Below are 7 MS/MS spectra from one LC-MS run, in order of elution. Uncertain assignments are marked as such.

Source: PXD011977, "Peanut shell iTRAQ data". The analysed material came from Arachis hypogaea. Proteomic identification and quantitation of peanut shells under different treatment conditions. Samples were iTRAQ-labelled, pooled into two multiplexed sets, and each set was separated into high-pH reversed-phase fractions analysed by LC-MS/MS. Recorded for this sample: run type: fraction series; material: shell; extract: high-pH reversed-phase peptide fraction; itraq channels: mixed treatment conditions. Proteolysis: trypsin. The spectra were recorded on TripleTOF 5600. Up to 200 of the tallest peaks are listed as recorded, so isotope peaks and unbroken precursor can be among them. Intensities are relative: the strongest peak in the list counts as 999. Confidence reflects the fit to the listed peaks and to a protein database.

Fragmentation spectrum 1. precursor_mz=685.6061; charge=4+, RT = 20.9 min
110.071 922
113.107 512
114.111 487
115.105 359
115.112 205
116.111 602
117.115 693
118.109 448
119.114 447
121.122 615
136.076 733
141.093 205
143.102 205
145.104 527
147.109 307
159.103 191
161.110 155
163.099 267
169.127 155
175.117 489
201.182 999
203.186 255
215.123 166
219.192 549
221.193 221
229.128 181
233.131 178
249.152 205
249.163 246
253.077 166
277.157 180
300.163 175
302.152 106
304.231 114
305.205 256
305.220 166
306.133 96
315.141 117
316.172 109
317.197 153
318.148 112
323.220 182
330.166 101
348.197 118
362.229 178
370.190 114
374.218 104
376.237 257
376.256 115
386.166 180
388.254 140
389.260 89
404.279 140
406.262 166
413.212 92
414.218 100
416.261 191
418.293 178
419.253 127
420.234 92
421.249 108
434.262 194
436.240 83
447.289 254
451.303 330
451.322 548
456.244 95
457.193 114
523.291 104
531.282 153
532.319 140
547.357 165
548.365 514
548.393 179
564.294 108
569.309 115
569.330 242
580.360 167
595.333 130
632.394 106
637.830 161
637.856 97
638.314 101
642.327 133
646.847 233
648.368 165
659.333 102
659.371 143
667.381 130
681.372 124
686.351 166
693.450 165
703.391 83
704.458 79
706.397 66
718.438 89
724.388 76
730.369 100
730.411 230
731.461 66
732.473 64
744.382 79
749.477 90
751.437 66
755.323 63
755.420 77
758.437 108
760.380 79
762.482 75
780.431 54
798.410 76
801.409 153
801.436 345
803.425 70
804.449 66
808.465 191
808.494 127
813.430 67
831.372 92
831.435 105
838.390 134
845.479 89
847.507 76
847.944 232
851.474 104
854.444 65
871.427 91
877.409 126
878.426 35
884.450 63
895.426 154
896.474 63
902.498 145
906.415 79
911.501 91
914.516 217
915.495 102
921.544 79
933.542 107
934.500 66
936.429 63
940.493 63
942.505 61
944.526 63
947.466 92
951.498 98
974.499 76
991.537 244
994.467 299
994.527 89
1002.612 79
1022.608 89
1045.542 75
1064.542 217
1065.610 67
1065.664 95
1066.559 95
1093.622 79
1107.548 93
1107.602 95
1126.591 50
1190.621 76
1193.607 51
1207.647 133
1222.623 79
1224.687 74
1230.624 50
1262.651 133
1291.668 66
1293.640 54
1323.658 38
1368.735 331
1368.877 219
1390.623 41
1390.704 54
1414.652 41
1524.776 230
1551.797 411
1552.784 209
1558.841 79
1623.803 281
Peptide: VK(+304.21)ADRDESSPYAAMLAAQDVAAR
Estimated confidence: medium, 70%
Measured neutral mass: 2738.395 Da
Identified fragments: 113.107: reporter ion, 114.111: reporter ion, 115.105: reporter ion, 115.112: reporter ion, 116.111: reporter ion, 117.115: reporter ion, 118.109: reporter ion, 119.114: reporter ion, 121.122: reporter ion, 136.076: imm. Y, 159.103: y3++, 175.117: y1, 229.128: y2-NH3, 300.163: y3-NH3, 317.197: y3, 416.261: y4, 531.282: y5, 637.830: b9-H2O++, 642.327: y6-NH3, 646.847: b9++, 718.438: b4, 724.388: y14++, 801.409: y8, 803.425: b12-H2O++, 847.944: b13++, 914.516: y9, 1045.542: y10, 1623.803: b12

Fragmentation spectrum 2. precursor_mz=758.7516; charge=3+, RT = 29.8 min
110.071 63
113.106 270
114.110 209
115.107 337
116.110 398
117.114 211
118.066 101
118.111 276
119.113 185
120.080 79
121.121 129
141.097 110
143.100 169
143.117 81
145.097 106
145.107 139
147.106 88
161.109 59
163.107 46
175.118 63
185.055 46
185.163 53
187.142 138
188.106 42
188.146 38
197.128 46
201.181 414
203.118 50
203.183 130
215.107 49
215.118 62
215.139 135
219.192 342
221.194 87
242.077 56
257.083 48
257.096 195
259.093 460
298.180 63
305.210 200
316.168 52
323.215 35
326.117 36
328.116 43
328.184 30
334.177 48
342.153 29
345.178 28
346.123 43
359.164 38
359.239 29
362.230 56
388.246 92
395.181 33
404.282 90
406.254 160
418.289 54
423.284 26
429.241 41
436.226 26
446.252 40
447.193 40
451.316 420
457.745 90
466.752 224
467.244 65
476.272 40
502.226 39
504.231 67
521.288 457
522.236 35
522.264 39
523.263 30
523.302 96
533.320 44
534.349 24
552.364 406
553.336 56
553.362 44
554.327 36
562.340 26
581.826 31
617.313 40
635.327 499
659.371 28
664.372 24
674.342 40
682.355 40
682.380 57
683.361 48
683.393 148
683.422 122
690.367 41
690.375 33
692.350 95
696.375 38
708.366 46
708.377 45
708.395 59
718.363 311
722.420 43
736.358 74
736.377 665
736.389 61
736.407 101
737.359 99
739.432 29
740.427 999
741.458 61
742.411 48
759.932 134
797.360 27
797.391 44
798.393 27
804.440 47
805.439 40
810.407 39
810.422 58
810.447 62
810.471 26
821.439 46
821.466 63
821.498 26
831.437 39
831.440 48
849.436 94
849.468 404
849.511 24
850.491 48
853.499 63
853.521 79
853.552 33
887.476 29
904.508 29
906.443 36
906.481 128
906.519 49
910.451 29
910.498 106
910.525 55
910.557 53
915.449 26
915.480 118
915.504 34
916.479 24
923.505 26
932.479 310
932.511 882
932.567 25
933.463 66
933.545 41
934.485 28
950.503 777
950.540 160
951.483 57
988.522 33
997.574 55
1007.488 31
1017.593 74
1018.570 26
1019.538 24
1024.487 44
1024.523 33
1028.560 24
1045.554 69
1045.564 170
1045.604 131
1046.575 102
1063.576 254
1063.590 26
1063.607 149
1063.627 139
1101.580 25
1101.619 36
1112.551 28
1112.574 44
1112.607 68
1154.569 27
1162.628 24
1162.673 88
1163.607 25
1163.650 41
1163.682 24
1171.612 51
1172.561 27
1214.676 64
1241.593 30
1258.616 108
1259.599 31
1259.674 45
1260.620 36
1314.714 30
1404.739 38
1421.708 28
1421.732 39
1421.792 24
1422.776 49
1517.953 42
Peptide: (+304.21)-TN(+0.98)NTLTIVDSGIGMTK(+304.21)
Estimated confidence: fairly high, 90%
Next best: (+304.21)-TNN(+0.98)TLTIVDSGIGMTK(+304.21) - very low, 5%
Positional isomers that this scan does not fully resolve.
Mods: an iTRAQ 8-plex tag on the N-terminus, deamidation on N2 and an iTRAQ 8-plex tag on K16
Precursor mass error: -3.0 ppm
Bonds covered: 15 of 15
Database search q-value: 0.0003
Measured neutral mass: 2273.233 Da
Identified fragments for the leading candidate: 113.106: reporter ion, 114.110: reporter ion, 115.107: reporter ion, 116.110: reporter ion, 117.114: reporter ion, 118.111: reporter ion, 119.113: reporter ion, 121.121: reporter ion, 187.142: internal TL-CO, 188.146: internal TL-CO iso1, 197.128: internal TL-H2O, 215.139: internal TL, 305.210: tag ion, 328.184: internal IVD, 406.254: b1, 451.316: y1, 521.288: b2, 534.349: y2-H2O, 552.364: y2, 553.362: y2 iso1, 617.313: b3-H2O, 635.327: b3, 683.393: y3, 708.377: a4, 718.363: b4-H2O, 722.420: y4-H2O, 736.377: b4, 740.427: y4, 821.466: a5, 831.440: b5-H2O, 849.468: b5, 853.521: y5, 910.525: y6, 932.511: b6-H2O, 933.463: b6-NH3, 950.503: b6, 997.574: y7, 1045.564: b7-H2O, 1046.575: b7-H2O iso1, 1063.607: b7, 1112.607: y8, 1162.673: b8, 1163.682: b8 iso1, 1259.674: b9-H2O, 1404.739: b11-NH3, 1421.732: b11

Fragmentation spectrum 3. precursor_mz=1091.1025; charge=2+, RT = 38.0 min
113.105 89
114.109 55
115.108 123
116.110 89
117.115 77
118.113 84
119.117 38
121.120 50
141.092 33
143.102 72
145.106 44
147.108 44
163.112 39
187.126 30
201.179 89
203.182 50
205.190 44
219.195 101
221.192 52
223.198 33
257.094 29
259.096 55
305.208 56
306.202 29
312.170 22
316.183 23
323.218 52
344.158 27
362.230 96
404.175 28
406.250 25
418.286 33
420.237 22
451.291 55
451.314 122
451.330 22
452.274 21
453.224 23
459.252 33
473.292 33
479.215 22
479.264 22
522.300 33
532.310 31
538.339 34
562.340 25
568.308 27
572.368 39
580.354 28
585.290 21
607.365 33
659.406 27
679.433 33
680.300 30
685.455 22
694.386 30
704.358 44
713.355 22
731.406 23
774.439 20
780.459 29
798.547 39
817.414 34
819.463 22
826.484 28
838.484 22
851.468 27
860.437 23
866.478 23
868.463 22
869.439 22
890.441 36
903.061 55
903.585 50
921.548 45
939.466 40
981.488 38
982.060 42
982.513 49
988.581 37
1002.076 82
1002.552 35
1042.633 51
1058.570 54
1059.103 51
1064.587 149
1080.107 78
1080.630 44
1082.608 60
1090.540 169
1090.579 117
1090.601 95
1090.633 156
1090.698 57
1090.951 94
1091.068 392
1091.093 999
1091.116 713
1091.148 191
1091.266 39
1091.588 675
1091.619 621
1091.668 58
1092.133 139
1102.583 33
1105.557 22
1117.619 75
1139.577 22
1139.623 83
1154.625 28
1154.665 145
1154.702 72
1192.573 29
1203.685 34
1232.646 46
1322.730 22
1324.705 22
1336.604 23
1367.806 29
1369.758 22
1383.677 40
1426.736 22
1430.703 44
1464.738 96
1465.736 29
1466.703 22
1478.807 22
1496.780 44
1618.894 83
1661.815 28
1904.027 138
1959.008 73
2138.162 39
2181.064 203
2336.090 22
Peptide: (+304.21)-GPILLEDYQFVEK(+304.21), carrying a sodium ion in place of a proton (+21.982 Da) at an undetermined site
Estimated confidence: fairly high, 90%
Measured neutral mass: 2180.190 Da
Identified fragments: 113.105: reporter ion, 114.109: reporter ion, 115.108: reporter ion, 116.110: reporter ion, 117.115: reporter ion, 118.113: reporter ion, 119.117: reporter ion, 121.120: reporter ion, 362.230: b1, 451.314: y1, 562.340: y2-H2O, 572.368: b3, 580.354: y2, 679.433: y3, 685.455: b4, 798.547: b5, 826.484: y4, 1064.587: b7, 1082.608: precursor-NH3++, 1117.619: y6, 1232.646: y7, 1383.677: y8, 1496.780: y9

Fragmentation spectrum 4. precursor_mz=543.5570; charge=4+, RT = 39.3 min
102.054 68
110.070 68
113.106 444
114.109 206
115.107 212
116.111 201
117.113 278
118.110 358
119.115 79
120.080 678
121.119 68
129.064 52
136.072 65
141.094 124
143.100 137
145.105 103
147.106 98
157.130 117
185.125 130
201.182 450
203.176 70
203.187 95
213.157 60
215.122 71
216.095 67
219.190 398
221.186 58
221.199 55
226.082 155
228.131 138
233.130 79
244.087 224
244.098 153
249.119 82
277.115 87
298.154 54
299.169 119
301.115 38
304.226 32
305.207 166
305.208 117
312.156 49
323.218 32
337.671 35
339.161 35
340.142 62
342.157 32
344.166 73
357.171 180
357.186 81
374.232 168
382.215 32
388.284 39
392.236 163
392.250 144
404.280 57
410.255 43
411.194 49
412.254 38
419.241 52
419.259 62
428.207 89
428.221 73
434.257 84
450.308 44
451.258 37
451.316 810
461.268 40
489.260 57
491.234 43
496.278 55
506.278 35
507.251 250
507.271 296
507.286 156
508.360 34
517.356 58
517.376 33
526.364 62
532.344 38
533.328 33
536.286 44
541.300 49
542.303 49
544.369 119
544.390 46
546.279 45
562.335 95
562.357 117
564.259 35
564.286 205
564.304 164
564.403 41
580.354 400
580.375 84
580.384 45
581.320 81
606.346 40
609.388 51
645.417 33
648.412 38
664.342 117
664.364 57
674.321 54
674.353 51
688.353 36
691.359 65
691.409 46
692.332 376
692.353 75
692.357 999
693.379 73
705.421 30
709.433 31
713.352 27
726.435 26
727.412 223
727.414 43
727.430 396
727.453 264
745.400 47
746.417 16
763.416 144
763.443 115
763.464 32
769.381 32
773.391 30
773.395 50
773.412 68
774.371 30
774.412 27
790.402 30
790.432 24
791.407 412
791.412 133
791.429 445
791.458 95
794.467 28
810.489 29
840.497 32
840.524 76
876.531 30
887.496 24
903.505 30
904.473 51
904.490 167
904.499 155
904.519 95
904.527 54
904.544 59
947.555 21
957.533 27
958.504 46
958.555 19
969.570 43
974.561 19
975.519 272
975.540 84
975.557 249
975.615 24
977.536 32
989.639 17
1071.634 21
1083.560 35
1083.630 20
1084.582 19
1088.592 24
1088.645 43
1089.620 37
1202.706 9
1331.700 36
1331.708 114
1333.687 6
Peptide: (+304.21)-SN(+0.98)GQVLAINEIFEK(+304.21)
Estimated confidence: high, 99%
Mods: an iTRAQ 8-plex tag on the N-terminus, deamidation on N2 and an iTRAQ 8-plex tag on K14
Precursor mass error: -4.9 ppm
Bonds covered: 13 of 13
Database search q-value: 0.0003
Measured neutral mass: 2170.199 Da
Identified fragments: 102.054: imm. E, 113.106: reporter ion, 114.109: reporter ion, 115.107: reporter ion, 116.111: reporter ion, 117.113: reporter ion, 118.110: reporter ion, 119.115: reporter ion, 121.119: reporter ion, 299.169: internal AIN, 301.115: internal N(+0.98)GQ, 392.250: b1, 412.254: y4-NH3++, 451.316: y1, 489.260: b2-H2O, 507.271: b2, 546.279: b3-H2O, 562.357: y2-H2O, 564.286: b3, 580.354: y2, 674.353: b4-H2O, 692.353: b4, 727.430: y3, 773.412: b5-H2O, 774.412: b5-H2O iso1, 791.412: b5, 840.524: y4, 904.499: b6, 957.533: b7-H2O, 958.504: b7-NH3, 969.570: y5, 975.540: b7, 1088.645: b8, 1331.708: b10

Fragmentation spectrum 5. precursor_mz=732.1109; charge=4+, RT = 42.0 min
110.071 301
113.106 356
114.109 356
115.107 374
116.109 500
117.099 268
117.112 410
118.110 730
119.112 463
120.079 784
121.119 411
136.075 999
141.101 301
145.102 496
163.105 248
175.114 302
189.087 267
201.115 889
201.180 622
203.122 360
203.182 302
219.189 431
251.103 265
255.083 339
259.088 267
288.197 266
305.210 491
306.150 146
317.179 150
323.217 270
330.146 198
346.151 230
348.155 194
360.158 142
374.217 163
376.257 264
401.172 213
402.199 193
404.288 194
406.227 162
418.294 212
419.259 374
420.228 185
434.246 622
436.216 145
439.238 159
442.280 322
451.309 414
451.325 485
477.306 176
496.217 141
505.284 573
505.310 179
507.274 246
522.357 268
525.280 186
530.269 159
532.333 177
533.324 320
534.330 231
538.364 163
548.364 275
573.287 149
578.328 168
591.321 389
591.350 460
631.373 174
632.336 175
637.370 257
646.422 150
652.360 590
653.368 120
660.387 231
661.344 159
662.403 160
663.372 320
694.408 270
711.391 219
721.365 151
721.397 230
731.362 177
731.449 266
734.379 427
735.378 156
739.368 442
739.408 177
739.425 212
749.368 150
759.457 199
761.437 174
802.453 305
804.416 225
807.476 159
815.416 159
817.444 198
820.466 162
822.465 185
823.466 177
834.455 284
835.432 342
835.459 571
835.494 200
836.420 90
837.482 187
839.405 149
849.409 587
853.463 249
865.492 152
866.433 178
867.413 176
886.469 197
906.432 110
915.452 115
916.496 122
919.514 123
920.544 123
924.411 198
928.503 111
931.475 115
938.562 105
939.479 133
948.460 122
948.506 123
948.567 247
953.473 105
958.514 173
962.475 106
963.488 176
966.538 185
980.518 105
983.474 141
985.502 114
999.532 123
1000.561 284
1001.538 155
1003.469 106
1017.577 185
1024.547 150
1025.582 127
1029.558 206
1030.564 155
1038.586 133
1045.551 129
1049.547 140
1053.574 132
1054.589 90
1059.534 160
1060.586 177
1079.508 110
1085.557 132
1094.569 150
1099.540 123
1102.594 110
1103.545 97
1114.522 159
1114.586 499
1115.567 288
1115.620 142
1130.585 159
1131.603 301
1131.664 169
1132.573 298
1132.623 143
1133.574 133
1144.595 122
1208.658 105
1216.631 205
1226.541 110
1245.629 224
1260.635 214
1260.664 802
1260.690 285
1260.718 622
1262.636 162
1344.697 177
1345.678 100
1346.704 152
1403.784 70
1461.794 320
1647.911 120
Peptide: (+304.21)-TAGGPFITTSYDYDAPIDEYGLPR picked at isotope +2
Estimated confidence: medium, 75%
Measured neutral mass: 2924.414 Da (M+2 peak)
Identified fragments: 113.106: reporter ion, 114.109: reporter ion, 115.107: reporter ion, 116.109: reporter ion, 117.112: reporter ion, 118.110: reporter ion, 119.112: reporter ion, 121.119: reporter ion, 136.075: imm. Y, 442.280: y4, 477.306: b2, 591.350: b4, 734.379: y6, 735.378: y6 iso1, 807.476: a6, 817.444: b6-H2O, 835.459: b6, 849.409: y7, 948.567: b7, 1059.534: y9, 1130.585: y10, 1132.623: b9-H2O, 1245.629: y11

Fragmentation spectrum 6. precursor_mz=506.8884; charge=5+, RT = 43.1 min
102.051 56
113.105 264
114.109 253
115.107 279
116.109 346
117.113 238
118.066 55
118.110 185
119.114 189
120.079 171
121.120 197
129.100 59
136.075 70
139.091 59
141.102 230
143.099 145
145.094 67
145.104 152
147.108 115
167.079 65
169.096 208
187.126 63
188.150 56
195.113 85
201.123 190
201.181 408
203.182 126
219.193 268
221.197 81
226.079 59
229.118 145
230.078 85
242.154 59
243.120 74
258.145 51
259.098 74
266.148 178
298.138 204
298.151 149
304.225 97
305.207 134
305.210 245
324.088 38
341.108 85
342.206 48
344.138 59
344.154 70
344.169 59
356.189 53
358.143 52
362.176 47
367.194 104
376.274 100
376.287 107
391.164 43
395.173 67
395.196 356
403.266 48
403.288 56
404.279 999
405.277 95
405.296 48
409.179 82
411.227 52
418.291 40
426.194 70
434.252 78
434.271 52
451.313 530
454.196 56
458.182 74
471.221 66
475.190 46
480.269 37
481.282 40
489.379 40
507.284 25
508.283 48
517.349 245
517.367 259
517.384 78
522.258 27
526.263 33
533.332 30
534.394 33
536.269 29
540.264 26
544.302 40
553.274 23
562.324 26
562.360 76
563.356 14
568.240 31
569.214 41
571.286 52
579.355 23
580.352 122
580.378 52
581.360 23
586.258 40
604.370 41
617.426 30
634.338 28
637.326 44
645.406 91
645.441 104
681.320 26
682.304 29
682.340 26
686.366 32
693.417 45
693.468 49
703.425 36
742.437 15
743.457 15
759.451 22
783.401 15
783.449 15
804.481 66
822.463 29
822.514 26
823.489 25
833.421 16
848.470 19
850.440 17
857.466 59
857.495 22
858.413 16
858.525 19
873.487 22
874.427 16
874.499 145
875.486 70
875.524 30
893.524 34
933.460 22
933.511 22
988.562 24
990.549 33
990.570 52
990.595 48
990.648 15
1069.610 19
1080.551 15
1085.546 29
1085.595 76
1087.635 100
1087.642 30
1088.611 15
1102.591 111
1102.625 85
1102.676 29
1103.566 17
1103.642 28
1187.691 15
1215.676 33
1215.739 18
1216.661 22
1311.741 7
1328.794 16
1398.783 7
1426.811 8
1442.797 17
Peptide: (+304.21)-VLQNDIDLLN(+0.98)PPAELEK(+304.21)
Estimated confidence: medium, 75%
Next best: (+304.21)-VLQNDIDLLNPPAELEK(+304.21) picked at isotope +1 - very low, 15%
The 1 Da shift has two readings: isotope or deamidation.
Measured neutral mass: 2529.406 Da
Identified fragments for the leading candidate: 113.105: reporter ion, 114.109: reporter ion, 115.107: reporter ion, 116.109: reporter ion, 117.113: reporter ion, 118.110: reporter ion, 119.114: reporter ion, 121.120: reporter ion, 266.148: internal PPA, 298.138: internal PAE, 305.210: tag ion, 356.189: internal LQN, 376.287: a1, 404.279: b1, 451.313: y1, 458.182: internal NDID, 489.379: a2, 517.367: b2, 540.264: internal PAELE, 562.360: y2-H2O, 580.352: y2, 581.360: y2 iso1, 617.426: a3, 742.437: b4-NH3, 759.451: b4, 804.481: y4-H2O, 857.466: b5-NH3, 874.499: b5, 875.524: y5-H2O, 893.524: y5, 990.570: y6, 1069.610: y7-H2O, 1085.595: b7-NH3, 1087.635: y7, 1102.591: b7, 1187.691: a8, 1215.676: b8, 1311.741: b9-NH3

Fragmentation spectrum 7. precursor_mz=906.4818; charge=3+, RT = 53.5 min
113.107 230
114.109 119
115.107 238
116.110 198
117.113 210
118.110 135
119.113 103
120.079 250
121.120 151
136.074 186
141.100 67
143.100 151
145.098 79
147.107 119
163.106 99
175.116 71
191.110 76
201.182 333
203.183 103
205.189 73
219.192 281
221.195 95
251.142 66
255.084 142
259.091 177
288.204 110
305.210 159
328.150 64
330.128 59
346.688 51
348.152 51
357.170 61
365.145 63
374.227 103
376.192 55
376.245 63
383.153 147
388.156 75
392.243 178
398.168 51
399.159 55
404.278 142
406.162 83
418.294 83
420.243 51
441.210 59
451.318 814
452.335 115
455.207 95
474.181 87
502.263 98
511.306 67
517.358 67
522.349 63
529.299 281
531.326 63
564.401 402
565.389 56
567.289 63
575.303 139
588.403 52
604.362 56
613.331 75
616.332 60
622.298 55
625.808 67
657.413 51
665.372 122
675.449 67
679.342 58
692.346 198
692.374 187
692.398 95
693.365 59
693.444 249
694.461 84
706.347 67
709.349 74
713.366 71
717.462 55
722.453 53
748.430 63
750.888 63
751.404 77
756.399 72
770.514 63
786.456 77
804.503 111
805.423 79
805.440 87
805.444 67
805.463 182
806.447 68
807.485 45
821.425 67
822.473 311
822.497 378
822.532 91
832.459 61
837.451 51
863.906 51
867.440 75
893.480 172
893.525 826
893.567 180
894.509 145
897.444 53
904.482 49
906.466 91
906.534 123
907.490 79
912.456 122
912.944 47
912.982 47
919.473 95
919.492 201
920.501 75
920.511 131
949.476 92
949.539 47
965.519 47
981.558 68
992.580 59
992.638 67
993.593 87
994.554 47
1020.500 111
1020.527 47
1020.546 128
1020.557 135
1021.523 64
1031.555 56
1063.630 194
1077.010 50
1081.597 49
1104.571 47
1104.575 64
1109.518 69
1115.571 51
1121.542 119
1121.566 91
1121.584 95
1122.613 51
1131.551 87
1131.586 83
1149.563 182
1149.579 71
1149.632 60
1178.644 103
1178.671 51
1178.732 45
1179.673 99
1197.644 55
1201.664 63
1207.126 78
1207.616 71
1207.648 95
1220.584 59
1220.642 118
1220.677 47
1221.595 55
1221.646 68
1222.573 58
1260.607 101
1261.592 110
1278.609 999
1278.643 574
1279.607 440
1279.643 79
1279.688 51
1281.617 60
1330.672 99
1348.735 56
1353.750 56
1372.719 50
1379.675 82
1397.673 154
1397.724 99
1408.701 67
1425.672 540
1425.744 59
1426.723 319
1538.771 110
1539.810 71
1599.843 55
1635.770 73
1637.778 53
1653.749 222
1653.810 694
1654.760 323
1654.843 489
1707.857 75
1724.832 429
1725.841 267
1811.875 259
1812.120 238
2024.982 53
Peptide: (+304.21)-SHYLNTEEFIDAVAEELK(+304.21) picked at isotope +1
Estimated confidence: high, 99%
Mods: an iTRAQ 8-plex tag on the N-terminus and an iTRAQ 8-plex tag on K18
Bonds covered: 17 of 17
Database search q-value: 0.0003
Measured neutral mass: 2716.424 Da (M+1 peak)
Identified fragments: 113.107: reporter ion, 114.109: reporter ion, 115.107: reporter ion, 116.110: reporter ion, 117.113: reporter ion, 118.110: reporter ion, 119.113: reporter ion, 121.120: reporter ion, 136.074: imm. Y, 259.091: internal EE, 305.210: tag ion, 330.128: internal AEE, 346.688: b3++, 392.243: b1, 406.162: internal EEF, 451.318: y1, 474.181: internal NTEE, 502.263: b6-NH3++, 529.299: b2, 564.401: y2, 575.303: b7++, 692.374: b3, 693.444: y3, 805.440: b4, 805.463: y4-NH3, 806.447: b4 iso1, 822.497: y4, 893.525: y5, 912.456: b13++, 919.492: b5, 920.501: b5 iso1, 992.580: y6, 1020.546: b6, 1063.630: y7, 1077.010: b16++, 1121.584: a7, 1131.586: b7-H2O, 1149.579: b7, 1178.644: y8, 1260.607: b8-H2O, 1261.592: b8-NH3, 1278.643: b8, 1279.643: b8 iso1, 1425.672: b9, 1538.771: b10, 1635.770: b11-H2O, 1653.810: b11, 1724.832: b12, 1725.841: b12 iso1